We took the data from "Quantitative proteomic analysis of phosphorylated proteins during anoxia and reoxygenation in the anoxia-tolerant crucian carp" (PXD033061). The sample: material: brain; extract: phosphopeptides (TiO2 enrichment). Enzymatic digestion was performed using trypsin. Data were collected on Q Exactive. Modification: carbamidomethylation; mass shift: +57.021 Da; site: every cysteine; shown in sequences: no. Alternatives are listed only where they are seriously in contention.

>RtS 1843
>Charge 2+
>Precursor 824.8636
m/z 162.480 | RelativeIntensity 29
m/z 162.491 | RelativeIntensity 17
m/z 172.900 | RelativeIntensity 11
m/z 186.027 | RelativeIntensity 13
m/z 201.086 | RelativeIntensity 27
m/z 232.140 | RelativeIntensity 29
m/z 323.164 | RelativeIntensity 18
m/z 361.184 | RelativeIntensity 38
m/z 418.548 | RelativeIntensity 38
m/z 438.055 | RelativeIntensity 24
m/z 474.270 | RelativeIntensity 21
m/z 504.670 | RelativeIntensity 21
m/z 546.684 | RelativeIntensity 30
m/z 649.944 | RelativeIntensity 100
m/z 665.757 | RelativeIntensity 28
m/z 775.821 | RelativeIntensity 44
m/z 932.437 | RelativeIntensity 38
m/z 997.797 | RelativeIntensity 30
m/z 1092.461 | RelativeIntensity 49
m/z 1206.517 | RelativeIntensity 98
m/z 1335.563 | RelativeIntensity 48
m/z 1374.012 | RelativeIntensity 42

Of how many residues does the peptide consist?
Its length is 14 residues.

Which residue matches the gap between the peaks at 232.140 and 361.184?
Gap: 129.044 | Match: glutamate (E) | Residue mass: 129.043

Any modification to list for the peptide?
No, none.

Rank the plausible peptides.
EALENCNNTEIEGR
Certainty: near certain
Other contenders: none

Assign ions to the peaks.
232.140	y(2)+ +GR
361.184	y(3)+ +E
474.270	y(4)+ +I
932.437	y(8)+
1092.461	y(9)+ +C
1206.517	y(10)+ +N
1335.563	y(11)+ +E
201.086	b(2)+ +EA

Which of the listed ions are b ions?
b2.